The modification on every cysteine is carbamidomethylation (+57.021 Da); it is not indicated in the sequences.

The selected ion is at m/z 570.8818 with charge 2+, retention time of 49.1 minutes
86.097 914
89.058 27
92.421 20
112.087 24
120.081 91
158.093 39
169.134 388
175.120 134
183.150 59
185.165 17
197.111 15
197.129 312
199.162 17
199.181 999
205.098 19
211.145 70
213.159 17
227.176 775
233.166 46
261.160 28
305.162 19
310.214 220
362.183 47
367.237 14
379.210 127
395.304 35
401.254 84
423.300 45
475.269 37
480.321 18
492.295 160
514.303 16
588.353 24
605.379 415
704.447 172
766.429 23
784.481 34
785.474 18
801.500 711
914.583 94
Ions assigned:
ion	m/z
y1	175.120
y3	379.210
y4	492.295
y5	605.379
y6	704.447
y7	801.500
y7++	401.254
y8	914.583
b2	227.176
y1-NH3	158.093
y2-NH3	305.162
y3-NH3	362.183
y4-NH3	475.269
y5-NH3	588.353
y7-NH3	784.481
a2	199.181
int PV-CO	169.134
int LP-CO	183.150
int VL-CO	185.165
int PV	197.129
int GF	205.098
int LP	211.145
int VL	213.159
int LPV	310.214
int LLPV	423.300
int PVLLG	480.321
Imm-L/I	86.097
Imm-R-NH3	112.087
Imm-F	120.081
Peptide: LLLPVLLGFR (prob. 99%)
Mass error: +5.3 ppm; Backbone bonds with an ion: 7 of 9; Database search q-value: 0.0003; Source protein: Gap junction protein (GJC3, H0VLP6); Residues: 23-32

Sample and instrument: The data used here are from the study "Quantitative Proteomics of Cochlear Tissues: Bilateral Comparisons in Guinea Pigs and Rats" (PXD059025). The study's record names Rattus norvegicus and Cavia porcellus. The sample: run type: fraction series; material: cochlea (whole tissue); health: healthy; extract: SDS-PAGE in-gel trypsin digest; fraction: gel slice 2. Proteins were digested with trypsin. Note that the data were acquired on Q Exactive with HCD fragmentation.